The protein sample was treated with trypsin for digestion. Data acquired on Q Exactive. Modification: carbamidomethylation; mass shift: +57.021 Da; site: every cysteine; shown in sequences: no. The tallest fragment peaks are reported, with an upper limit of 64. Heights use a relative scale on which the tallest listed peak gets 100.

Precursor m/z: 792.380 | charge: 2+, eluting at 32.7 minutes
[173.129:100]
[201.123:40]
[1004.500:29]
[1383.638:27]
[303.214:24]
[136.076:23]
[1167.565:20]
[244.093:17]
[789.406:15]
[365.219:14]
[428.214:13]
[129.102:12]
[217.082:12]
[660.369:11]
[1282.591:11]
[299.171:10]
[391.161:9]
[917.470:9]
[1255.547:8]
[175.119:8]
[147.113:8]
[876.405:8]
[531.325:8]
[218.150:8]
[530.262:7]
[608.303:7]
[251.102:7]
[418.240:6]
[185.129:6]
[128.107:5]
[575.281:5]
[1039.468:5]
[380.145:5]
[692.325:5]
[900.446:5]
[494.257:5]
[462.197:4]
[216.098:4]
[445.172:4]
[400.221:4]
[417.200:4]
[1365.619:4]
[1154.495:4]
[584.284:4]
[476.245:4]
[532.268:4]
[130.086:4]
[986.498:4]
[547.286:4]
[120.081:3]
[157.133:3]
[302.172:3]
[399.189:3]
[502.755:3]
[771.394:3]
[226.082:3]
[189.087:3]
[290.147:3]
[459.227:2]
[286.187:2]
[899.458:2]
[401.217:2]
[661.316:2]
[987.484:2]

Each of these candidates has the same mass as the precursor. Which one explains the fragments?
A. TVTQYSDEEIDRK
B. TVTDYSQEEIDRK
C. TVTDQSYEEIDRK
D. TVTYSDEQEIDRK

The answer is B, TVTDYSQEEIDRK.

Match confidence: 0.99
Peaks accounted for:
m/z 129.102: y1-H2O+
m/z 130.086: y1-NH3+
m/z 136.076: Imm-Y
m/z 147.113: y1+
m/z 173.129: a2+
m/z 189.087: internal-TD-CO
m/z 201.123: b2+
m/z 216.098: internal-SQ
m/z 217.082: internal-TD
m/z 251.102: internal-YS
m/z 286.187: y2-NH3+
m/z 302.172: b3+
m/z 303.214: y2+
m/z 380.145: internal-TDY
m/z 399.189: b4-H2O+
m/z 401.217: y3-NH3+
m/z 417.200: b4+
m/z 418.240: y3+
m/z 502.755: y8++
m/z 531.325: y4+
m/z 575.281: y9-H2O++
m/z 584.284: y9++
m/z 660.369: y5+
m/z 692.325: y11++
m/z 771.394: y6-H2O+
m/z 789.406: y6+
m/z 899.458: y7-H2O+
m/z 900.446: y7-NH3+
m/z 917.470: y7+
m/z 986.498: y8-H2O+
m/z 1004.500: y8+
m/z 1167.565: y9+
m/z 1282.591: y10+
m/z 1365.619: y11-H2O+
m/z 1383.638: y11+